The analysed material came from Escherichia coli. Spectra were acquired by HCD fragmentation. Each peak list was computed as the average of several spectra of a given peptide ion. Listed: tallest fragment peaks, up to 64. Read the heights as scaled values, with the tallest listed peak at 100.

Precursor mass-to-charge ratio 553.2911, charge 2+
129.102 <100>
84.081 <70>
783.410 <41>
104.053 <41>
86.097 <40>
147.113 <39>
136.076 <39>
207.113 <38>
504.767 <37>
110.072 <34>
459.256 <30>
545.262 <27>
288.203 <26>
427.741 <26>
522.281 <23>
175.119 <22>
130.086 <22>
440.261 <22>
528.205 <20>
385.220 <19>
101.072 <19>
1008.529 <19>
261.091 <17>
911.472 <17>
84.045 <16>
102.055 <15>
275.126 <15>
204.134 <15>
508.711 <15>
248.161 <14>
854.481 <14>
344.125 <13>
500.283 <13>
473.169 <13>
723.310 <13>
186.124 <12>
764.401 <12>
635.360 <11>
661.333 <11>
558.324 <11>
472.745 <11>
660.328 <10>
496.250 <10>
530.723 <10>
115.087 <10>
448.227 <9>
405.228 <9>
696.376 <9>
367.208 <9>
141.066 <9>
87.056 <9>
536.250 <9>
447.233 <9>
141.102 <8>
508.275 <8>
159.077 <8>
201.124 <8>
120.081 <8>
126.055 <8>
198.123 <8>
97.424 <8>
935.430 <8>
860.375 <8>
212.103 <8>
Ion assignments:
175.119  y1 +R
440.261  y4 +PPA
696.376  y7 +GAQ
783.410  y8 +S
911.472  y9 +Q
1008.529  y10 +P
504.767  y10++
447.233  y9-H2O++
496.250  y10-NH3++
84.045  imm. Q-NH3
101.072  imm. Q
Plausible peptides:
#1 PPQSGAQPPAR	99%
Modified residues: none; Matched intensity: 18%; Cleavages seen: 6 of 10; Protein: Cell shape-determining protein MreC (mreC, P16926); Protein positions: 352-362; Organism: Escherichia coli; Residues the ladder does not order: G5-Q7, P8-A10